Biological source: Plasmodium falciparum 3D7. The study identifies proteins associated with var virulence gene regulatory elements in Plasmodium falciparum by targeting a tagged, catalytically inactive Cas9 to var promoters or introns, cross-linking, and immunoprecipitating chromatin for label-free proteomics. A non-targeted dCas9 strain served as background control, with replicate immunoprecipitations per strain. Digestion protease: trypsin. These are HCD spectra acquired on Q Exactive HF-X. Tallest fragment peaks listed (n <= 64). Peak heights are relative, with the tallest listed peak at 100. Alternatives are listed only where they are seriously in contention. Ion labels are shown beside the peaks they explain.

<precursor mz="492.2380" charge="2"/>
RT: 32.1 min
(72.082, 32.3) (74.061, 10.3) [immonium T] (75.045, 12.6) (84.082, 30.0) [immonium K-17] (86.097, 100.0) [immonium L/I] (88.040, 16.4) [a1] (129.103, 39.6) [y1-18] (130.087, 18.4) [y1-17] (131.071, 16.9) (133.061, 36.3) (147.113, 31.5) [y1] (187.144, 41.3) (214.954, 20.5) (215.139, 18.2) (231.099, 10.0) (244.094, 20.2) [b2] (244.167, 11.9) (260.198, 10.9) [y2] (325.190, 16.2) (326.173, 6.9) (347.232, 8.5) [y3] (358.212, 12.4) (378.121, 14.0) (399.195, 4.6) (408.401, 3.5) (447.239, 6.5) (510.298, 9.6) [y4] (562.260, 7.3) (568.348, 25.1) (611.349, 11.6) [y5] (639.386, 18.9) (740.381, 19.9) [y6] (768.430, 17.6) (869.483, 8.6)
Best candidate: DQETYSLK
Conf.: almost certain, 99%
Other contenders: nothing close
Mods: none
Monoisotopic mass: 982.4607 Da
Matched intensity: 49%
Bonds covered: 6 of 7
Protein match: Hexokinase (HK, Q02155)
Precursor neutral mass: 982.461 Da